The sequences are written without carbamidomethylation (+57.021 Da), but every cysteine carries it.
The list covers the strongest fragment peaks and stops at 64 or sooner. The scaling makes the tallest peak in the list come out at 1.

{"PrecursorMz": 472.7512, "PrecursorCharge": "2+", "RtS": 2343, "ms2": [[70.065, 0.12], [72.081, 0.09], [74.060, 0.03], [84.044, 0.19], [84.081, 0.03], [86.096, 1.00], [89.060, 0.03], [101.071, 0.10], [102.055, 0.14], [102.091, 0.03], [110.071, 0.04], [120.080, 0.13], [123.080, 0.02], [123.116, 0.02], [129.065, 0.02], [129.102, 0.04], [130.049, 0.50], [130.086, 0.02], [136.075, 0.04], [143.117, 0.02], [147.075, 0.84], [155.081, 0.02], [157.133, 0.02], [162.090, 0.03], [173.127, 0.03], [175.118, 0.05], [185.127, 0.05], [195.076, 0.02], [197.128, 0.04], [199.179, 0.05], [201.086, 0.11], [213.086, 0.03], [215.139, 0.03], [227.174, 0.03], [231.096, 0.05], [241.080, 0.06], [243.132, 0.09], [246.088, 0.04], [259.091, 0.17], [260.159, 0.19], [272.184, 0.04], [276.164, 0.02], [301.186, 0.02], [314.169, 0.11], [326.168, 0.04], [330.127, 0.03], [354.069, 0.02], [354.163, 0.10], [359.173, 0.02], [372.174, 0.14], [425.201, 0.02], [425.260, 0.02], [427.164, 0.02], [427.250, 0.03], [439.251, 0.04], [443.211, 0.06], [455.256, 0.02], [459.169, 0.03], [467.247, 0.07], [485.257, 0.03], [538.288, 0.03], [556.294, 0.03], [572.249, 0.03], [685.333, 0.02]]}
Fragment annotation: y1 +Q 147.08, y2 +L 260.16, b2 +EE 259.09, b3 +L 372.17, b4 +I 485.26, b5 +A 556.29, b6 +E 685.33, y1-H2O 129.07, y1-NH3 130.05, y2-NH3 243.13, y4-NH3 443.21, b2-H2O 241.08, b3-H2O 354.16, b4-H2O 467.25, b5-H2O 538.29, a1 102.06, a2 231.10, internal IA-CO 157.13, internal IA 185.13, internal LI-CO 199.18, internal AE 201.09, internal LI 227.17, internal IAE 314.17, internal ELIA 427.25, Imm-E-H2O 84.04, Imm-L/I 86.10, Imm-Q 101.07
Suggested sequence: EELIAELQ (99%)
PTMs: none; Monoisotopic mass: 943.4862 Da; Bond coverage: 6 of 7; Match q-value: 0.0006; Protein's organism: Homo sapiens; Precursor neutral mass: 943.488 Da; Order not fixed by the main ion series: none

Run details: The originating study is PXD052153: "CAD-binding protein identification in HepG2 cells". The sample analysed here came from Homo sapiens. Conditions of this sample: strain: HepG2; material: cell lysate; genotype: stable expression of FLAG-tagged CAD; treatment: pull-down with bait FLAG-CAD; extract: anti-FLAG M2 affinity purification, on-bead tryptic digest. Proteins were digested with trypsin. The mass spectrometer used was Q Exactive, with HCD as the fragmentation method.